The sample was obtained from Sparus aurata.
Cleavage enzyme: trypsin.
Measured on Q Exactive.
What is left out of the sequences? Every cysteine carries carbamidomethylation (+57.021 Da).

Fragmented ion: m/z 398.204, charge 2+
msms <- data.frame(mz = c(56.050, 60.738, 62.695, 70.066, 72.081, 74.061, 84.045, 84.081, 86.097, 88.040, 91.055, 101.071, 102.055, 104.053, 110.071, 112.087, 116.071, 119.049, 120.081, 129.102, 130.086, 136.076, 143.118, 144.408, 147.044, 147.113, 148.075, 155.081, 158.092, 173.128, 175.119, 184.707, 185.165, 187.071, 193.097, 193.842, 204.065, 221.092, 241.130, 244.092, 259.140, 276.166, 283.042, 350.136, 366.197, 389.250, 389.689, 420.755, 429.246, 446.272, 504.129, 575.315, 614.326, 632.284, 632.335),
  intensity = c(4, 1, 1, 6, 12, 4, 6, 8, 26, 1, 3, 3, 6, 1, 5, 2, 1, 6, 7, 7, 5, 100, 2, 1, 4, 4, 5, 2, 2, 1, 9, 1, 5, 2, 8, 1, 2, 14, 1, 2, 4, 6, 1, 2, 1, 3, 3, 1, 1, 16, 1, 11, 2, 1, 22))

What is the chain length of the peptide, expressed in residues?
Residue count: 7.

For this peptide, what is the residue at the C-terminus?
R (arginine).

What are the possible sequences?
YGEGITR
Reliability: 0.99

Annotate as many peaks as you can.
74.061 immonium T | 84.045 immonium E-H2O | 86.097 immonium L/I | 102.055 immonium E | 112.087 immonium R-NH3 | 136.076 immonium Y | 158.092 y1-NH3 | 175.119 y1 | 187.071 internal GE | 193.097 a2 | 221.092 b2 | 244.092 internal GEG | 259.140 y2-NH3 | 276.166 y2 | 350.136 b3 | 389.250 y3 | 389.689 prec-NH3²⁺ | 429.246 y4-NH3 | 446.272 y4 | 575.315 y5 | 614.326 y6-H2O | 632.335 y6

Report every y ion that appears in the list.
y1, y2, y3, y4, y5 and y6.

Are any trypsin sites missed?
Zero missed sites.

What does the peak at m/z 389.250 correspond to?
m/z 389.250 is labelled y3, which refers to the last 3 residues (ITR), charge 1+.